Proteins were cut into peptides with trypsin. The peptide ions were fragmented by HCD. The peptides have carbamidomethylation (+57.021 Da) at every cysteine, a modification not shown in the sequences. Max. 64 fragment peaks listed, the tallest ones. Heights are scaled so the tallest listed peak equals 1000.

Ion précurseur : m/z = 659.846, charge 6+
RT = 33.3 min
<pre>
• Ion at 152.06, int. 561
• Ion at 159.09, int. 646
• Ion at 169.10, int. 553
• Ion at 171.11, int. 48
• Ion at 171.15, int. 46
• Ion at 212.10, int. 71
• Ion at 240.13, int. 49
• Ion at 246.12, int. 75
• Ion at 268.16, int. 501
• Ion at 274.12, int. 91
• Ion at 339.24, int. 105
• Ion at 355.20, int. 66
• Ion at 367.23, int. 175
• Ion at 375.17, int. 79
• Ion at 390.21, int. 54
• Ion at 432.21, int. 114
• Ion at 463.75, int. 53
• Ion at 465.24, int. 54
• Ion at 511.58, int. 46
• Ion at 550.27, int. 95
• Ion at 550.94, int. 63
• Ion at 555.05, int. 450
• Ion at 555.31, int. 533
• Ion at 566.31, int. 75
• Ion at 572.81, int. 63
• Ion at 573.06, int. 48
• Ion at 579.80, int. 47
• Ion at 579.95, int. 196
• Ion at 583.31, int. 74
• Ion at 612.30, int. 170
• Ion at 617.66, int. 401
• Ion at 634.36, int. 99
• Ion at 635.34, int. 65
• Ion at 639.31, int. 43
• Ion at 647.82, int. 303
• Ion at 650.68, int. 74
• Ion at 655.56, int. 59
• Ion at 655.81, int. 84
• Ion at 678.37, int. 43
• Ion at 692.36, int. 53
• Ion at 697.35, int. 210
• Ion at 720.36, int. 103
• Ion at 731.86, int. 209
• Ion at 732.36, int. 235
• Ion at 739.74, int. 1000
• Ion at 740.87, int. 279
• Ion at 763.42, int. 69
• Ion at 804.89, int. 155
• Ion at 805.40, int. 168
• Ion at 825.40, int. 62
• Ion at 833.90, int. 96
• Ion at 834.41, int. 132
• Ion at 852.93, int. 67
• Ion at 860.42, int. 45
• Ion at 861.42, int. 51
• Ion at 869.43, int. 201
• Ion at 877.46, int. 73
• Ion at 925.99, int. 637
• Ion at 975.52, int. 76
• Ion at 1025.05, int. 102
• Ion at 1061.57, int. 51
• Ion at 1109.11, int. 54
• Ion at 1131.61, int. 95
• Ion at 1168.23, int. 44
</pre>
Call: KINNAHTIGCNAVSWAPAVVPGSLIDHPSGQKPNYIK - 90%
Explained intensity: 72% | Backbone bonds with an ion: 14 of 36 | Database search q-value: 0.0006 | Order not fixed by the main ion series: K1-H6, I8-N11, P17-A18, G22-H27, P28-K32, P33-K37
Identified fragments: 159.09 -> imm W, 169.10 -> int(AP), 171.11 -> int(IG), 212.10 -> int(PN), 240.13 -> int(APA), 246.12 -> int(SW-28), 268.16 -> int(PAV), 274.12 -> int(SW), 355.20 -> int(PGSL), 367.23 -> int(PAVV), 375.17 -> int(PNY), 390.21 -> b7^2, 432.21 -> b12^3, 465.24 -> b13^3, 566.31 -> y10^2, 579.95 -> b16^3, 583.31 -> int(PGSLID), 612.30 -> b11^2, 617.66 -> y17^3, 634.36 -> y5, 639.31 -> b12-17^2, 647.82 -> b12^2, 650.68 -> y18^3, 678.37 -> b6, 697.35 -> b13^2, 731.86 -> b14-18^2, 732.36 -> b14-17^2, 739.74 -> y21^3, 740.87 -> b14^2, 763.42 -> y22^3, 825.40 -> b15-17^2, 833.90 -> b15^2, 834.41 -> b15^2 13C, 860.42 -> b16-18^2, 869.43 -> b16^2, 877.46 -> y16^2, 925.99 -> y17^2, 975.52 -> y18^2, 1025.05 -> y19^2, 1109.11 -> y21^2, 1131.61 -> y10